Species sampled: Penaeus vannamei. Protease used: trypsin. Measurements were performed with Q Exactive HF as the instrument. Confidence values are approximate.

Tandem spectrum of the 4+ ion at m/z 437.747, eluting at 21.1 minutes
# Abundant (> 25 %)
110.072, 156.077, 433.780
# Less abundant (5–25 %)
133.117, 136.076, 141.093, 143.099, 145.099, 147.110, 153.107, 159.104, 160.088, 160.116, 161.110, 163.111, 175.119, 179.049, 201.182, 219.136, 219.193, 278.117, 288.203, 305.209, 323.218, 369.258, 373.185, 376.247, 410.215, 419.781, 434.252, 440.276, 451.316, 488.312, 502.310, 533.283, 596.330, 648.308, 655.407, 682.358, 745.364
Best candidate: [iTRAQ8plex]-K[iTRAQ8plex]EHPDAWTR (0.99)
Formula: C64[13C]14H122N22[15N]2O21
Intensity explained: 38%
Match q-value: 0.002
Protein match: Exportin-1 (C7M84_011925, A0A423T056)
Protein positions: 20-28
Observed mass: 1746.959 Da
Residues the ladder does not order: A6-T8
Peak annotations:
imm. H	110.072
y1	175.119
b1++	369.258
y6++	373.185
b2++	433.780
b3++	502.310
y4	533.283
y5	648.308
y6	745.364